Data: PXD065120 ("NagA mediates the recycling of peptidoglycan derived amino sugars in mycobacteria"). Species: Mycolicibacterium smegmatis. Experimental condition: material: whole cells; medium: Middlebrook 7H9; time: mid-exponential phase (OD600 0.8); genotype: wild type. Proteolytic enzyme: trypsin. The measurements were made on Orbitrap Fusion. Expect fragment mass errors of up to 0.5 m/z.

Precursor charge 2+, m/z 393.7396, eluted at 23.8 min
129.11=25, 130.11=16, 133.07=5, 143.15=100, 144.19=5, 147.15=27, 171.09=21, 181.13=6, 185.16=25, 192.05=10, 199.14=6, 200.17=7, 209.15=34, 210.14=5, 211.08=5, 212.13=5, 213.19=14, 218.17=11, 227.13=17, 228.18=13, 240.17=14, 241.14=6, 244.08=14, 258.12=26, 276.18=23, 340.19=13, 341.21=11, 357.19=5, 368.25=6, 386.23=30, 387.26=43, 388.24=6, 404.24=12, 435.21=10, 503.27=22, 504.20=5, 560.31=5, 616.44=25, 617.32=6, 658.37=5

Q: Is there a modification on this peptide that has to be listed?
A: No, none to report.

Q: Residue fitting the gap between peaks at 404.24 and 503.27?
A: The gap equals 99.03 and corresponds to valine (V), which has a residue mass of 99.07.

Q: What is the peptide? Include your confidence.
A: AVLVQEK
P(correct): 99%

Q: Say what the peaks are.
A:
- y_1-H2O, 129.11
- a_2, 143.15
- y_1, 147.15
- b_2, 171.09
- y_2-H2O, 258.12
- y_2, 276.18
- y_3-H2O, 386.23
- y_3-NH3, 387.26
- y_3-NH3 iso1, 388.24
- y_3, 404.24
- y_4, 503.27
- y_4 iso1, 504.20
- y_5, 616.44
- y_5 iso1, 617.32